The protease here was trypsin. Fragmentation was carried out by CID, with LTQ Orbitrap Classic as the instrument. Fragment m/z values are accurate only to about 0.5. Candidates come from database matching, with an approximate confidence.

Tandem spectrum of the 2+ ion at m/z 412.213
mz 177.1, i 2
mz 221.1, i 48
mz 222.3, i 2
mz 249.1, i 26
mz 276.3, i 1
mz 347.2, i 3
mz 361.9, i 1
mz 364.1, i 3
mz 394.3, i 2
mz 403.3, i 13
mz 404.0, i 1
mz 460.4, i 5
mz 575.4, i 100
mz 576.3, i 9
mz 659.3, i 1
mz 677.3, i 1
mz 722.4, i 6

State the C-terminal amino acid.
K, lysine.

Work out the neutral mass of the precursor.
It comes to 822.411 Da, via (m/z − 1.00728) × 2.

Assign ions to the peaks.
y2 (276.3), y3 (347.2), y4 (460.4), y5 (575.4), y6 (722.4), b2 (249.1), b3 (364.1), b6 (677.3), b6-H2O (659.3), a2 (221.1), precursor-H2O++ (403.3), y5 isotope (576.3)

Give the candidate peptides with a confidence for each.
TFDLAEK, probability 99%

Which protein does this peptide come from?
YtxH domain-containing protein (DW011_11920, A0A415M0P2), residues 75 to 81 (shared; other genes: 4).

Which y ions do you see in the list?
y2, y3, y4, y5 and y6.

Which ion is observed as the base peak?
The peak at m/z 575.4 is assigned to y5, which represents the last 5 residues (DLAEK), charge 1+.

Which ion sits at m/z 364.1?
Peak m/z 364.1 -> b3: the first 3 residues (TFD), charge 1+.